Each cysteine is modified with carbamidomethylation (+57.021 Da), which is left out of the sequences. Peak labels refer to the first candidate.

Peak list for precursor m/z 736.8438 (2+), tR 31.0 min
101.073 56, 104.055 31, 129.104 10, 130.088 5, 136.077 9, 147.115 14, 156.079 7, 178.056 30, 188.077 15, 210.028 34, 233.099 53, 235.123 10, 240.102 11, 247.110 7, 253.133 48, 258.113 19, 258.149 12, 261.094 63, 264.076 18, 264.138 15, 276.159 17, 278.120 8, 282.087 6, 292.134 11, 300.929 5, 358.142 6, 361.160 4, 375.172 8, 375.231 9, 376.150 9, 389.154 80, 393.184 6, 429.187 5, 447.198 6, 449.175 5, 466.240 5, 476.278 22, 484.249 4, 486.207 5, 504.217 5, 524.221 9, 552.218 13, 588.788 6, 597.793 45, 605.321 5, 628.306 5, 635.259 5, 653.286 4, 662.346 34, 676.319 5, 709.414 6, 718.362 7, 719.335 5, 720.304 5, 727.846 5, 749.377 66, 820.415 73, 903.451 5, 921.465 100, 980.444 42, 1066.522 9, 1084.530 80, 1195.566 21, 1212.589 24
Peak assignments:
| m/z | ion |
|---|---|
| 147.115 | y1+ |
| 276.159 | y2+ |
| 375.231 | y3+ |
| 476.278 | y4+ |
| 605.321 | y5+ |
| 662.346 | y6+ |
| 749.377 | y7+ |
| 820.415 | y8+ |
| 921.465 | y9+ |
| 1084.530 | y10+ |
| 1212.589 | y11+ |
| 261.094 | b2+ |
| 389.154 | b3+ |
| 552.218 | b4+ |
| 129.104 | y1-H2O+ |
| 130.088 | y1-NH3+ |
| 258.149 | y2-H2O+ |
| 903.451 | y9-H2O+ |
| 1066.522 | y10-H2O+ |
| 1195.566 | y11-NH3+ |
| 597.793 | y11-H2O++ |
| 635.259 | b5-H2O+ |
| 233.099 | a2+ |
| 361.160 | a3+ |
| 524.221 | a4+ |
| 240.102 | internal EQ-H2O |
| 258.113 | internal EQ |
| 264.138 | internal QY-CO |
| 292.134 | internal QY |
| 375.172 | internal QYT-H2O |
| 393.184 | internal QYT |
| 101.073 | immonium Q |
| 104.055 | immonium M |
| 136.077 | immonium Y |
Shortlist:
- MEQYTASGETVEK, probability 99%
Modified residues: none; Molecular formula: C61H97N15O25S; Calculated monoisotopic mass: 1471.6501 Da; Precursor mass error: +15.6 ppm; Bond coverage: 11 of 12; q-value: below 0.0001; Protein's organism: Carnobacterium divergens; Measured neutral mass: 1471.673 Da

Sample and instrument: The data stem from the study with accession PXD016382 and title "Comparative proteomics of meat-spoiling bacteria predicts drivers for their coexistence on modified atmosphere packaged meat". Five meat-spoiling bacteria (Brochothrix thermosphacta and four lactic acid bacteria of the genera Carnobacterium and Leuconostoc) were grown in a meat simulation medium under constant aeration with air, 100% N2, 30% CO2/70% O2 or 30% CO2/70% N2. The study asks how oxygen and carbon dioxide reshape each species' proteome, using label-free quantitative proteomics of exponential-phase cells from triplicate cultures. Conditions of this sample: material: bacterial cells; medium: meat simulation medium; time: exponential growth phase. The protease here was trypsin. MS instrument: Q Exactive HF-X | fragmentation: HCD.